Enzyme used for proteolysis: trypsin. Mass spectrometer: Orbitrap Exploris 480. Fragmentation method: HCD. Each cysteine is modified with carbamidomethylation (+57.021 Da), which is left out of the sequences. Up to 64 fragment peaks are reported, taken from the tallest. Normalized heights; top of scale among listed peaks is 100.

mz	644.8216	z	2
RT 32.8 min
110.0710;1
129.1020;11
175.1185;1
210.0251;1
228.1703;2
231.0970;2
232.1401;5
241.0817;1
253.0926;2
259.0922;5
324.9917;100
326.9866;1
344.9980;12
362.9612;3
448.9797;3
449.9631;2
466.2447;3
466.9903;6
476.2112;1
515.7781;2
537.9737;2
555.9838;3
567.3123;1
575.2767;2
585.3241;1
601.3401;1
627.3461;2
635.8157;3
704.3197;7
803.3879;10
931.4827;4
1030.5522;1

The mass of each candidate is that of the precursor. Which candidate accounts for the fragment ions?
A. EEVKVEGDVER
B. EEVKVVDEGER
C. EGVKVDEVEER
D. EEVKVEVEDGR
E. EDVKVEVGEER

D fits best. Matched ions (b and y): 10 for A, 9 for B, 1 for C, 12 for D and 1 for E.

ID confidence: 0.99
Peaks accounted for: y1 +R 175.1185; y2 +G 232.1401; y4 +ED 476.2112; y5 +V 575.2767; y6 +E 704.3197; y7 +V 803.3879; y8 +K 931.4827; y8^2+ 466.2447; y9 +V 1030.5522; y9^2+ 515.7781; b2 +EE 259.0922; b5 +VKV 585.3241; b2-H2O 241.0817; b5-H2O 567.3123; a2 231.0970; precursor-H2O^2+ 635.8157